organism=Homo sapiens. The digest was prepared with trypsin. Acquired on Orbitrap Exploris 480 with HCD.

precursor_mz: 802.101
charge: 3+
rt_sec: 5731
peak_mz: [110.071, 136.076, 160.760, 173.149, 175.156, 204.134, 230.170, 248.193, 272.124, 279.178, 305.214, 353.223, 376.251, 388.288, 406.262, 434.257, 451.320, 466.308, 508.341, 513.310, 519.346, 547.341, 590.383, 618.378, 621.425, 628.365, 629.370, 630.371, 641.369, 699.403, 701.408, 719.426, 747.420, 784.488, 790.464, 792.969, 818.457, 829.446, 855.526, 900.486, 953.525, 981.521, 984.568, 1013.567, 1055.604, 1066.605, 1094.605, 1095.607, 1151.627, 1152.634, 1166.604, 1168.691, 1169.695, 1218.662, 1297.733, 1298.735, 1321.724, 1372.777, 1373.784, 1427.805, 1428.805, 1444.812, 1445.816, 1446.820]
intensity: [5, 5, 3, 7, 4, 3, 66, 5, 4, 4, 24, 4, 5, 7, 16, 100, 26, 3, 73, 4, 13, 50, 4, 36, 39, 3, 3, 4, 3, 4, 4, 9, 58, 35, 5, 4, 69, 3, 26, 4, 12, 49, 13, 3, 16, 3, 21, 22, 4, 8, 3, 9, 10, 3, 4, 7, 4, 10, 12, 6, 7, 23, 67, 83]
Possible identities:
#1 (tmtpro)-AHQVVEDGYEFFAK(tmtpro)R (55%)
Measured neutral mass: 2403.281 Da
Annotated peaks:
* 305.214 = whole tag
* 136.076 = Imm-Y
* 376.251 = b1
* 110.071 = Imm-H
* 513.310 = b2
* 590.383 = y2-NH3
* 1321.724 = y8
* 641.369 = b3
Probable co-eluting peptide: (tmtpro)-EIAEAYLGK(tmtpro) (2+), giving y1 451.320, y2 508.341, b2 547.341, b3 618.378, y3 621.425, b4 747.420, y4 784.488, b5 818.457, y5 855.526, b6 981.521, y6 984.568, y7 1055.604, b7 1094.605, b8 1151.627, y8 1168.691